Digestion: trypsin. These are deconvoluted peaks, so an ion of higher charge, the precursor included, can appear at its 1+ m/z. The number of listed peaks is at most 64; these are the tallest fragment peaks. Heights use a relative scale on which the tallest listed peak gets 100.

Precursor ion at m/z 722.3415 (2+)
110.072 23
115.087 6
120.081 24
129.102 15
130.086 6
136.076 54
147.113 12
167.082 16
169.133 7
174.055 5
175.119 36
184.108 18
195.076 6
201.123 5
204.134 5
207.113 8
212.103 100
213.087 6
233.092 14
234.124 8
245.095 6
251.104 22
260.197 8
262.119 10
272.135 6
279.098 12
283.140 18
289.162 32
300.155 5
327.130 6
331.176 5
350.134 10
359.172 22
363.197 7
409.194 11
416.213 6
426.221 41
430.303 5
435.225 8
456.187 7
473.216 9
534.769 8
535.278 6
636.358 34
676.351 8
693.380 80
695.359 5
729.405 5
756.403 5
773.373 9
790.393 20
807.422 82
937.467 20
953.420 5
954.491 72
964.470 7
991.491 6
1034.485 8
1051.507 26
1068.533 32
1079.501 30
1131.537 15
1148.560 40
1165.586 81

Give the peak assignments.
m/z 175.119: y(1)
m/z 289.162: y(2)
m/z 426.221: y(3)
m/z 636.358: y(5)
m/z 693.380: y(6)
m/z 807.422: y(7)
m/z 954.491: y(8)
m/z 1068.533: y(9)
m/z 534.769: y(9)^2+
m/z 1165.586: y(10)
m/z 279.098: b(2)
m/z 272.135: y(2)-17
m/z 409.194: y(3)-17
m/z 676.351: y(6)-17
m/z 790.393: y(7)-17
m/z 937.467: y(8)-17
m/z 1051.507: y(9)-17
m/z 1148.560: y(10)-17
m/z 251.104: a(2)
m/z 184.108: int PN-28
m/z 212.103: int PN
m/z 213.087: int DP
m/z 234.124: int NF-28
m/z 262.119: int NF
m/z 327.130: int DPN
m/z 359.172: int PNF
m/z 473.216: int PNFN
m/z 110.072: Imm-H
m/z 120.081: Imm-F
m/z 136.076: Imm-Y

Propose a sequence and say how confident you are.
#1 YDPNFNGPIHNR (99%)

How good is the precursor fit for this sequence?
That is an error of -0.5 ppm, since the calculated m/z is 722.3418.

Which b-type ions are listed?
b2.

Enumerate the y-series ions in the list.
y1, y2, y3, y5, y6, y7, y8, y9 and y10.